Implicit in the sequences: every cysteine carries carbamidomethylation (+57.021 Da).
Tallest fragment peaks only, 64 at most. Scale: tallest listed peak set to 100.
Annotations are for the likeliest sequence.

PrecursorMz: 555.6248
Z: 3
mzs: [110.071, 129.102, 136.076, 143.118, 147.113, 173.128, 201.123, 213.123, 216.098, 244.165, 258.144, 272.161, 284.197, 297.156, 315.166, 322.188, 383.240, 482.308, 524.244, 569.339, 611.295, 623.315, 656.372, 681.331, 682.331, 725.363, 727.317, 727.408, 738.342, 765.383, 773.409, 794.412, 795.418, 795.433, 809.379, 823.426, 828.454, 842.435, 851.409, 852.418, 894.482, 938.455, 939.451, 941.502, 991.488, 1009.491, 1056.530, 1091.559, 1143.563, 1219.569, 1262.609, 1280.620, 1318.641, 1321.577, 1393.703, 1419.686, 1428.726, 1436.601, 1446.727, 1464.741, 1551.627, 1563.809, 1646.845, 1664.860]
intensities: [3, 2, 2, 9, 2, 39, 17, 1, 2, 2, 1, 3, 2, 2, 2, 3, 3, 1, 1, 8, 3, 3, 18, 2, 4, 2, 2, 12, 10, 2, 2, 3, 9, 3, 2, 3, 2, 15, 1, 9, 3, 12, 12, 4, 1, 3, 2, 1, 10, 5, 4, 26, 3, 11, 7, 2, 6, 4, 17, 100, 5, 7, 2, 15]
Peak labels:
147.113: y1 +K
383.240: y3 +HV
482.308: y4 +V
569.339: y5 +S
656.372: y6 +S
727.408: y7 +A
842.435: y8 +D
941.502: y9 +V
1056.530: y10 +D
1143.563: y11 +S
1280.620: y12 +H
1393.703: y13 +I
1464.741: y14 +A
1563.809: y15 +V
201.123: b2 +TV
272.161: b3 +A
823.426: b8
938.455: b9 +D
1009.491: b10 +A
1419.686: b14
129.102: y1-H2O
1262.609: y12-H2O
1446.727: y14-H2O
773.409: y15-H2O²⁺
991.488: b10-H2O
173.128: a2
244.165: a3
795.433: a8
1664.860: precursor
284.197: int(VAI)
322.188: int(AIH)
110.071: immonium H
939.451: b9 13C
Candidate sequences:
1. TVAIHSDVDASSVHVK	99%
PTMs: none
Species: Mus musculus

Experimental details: In terms of species, the sample is from Mus musculus. enzyme=trypsin. Instrument: Orbitrap Fusion Lumos. Fragment m/z values are singly charged equivalents where a charge could be assigned, and as recorded otherwise.